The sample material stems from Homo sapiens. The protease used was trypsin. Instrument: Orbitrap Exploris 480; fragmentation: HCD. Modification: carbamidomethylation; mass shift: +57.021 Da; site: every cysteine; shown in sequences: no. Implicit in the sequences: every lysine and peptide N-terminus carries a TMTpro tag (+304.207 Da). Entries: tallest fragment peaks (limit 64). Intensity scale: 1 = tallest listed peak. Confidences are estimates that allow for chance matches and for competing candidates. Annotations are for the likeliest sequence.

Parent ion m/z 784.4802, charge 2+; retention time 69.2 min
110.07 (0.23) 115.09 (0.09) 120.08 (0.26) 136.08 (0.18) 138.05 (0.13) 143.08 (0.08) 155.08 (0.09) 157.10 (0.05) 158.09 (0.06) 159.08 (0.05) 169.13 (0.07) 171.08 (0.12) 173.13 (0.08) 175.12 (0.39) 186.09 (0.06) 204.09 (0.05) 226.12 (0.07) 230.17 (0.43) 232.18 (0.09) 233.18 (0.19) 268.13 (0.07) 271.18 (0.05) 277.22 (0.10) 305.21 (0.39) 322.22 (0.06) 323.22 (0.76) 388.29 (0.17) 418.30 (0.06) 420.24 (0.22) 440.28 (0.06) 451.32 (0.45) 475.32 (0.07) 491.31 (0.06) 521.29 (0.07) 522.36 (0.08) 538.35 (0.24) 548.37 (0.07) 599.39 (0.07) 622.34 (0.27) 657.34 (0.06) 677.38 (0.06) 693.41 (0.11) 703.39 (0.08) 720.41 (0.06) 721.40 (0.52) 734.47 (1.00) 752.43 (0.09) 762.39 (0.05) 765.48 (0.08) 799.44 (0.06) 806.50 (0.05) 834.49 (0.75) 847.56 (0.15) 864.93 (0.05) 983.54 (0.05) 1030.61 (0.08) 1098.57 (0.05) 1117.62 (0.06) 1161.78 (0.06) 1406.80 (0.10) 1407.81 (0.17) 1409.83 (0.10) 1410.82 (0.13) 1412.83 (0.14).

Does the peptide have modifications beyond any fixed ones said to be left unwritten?
Modifications to report: none.

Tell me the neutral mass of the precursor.
Using (m/z − 1.00728) × 2, the mass is 1566.946 Da.

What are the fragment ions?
[(451.32, "y1"), (538.35, "y2"), (734.47, "y4"), (847.56, "y5"), (420.24, "b1"), (521.29, "b2"), (622.34, "b3"), (721.40, "b4"), (834.49, "b5"), (1030.61, "b7"), (703.39, "b4-18"), (693.41, "a4"), (806.50, "a5"), (305.21, "intact tag")]

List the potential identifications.
* DTTVIPVSK 99%

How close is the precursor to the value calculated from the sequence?
The computed m/z is 784.4812; the error is therefore -1.2 ppm.

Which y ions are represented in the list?
y1, y2, y4 and y5.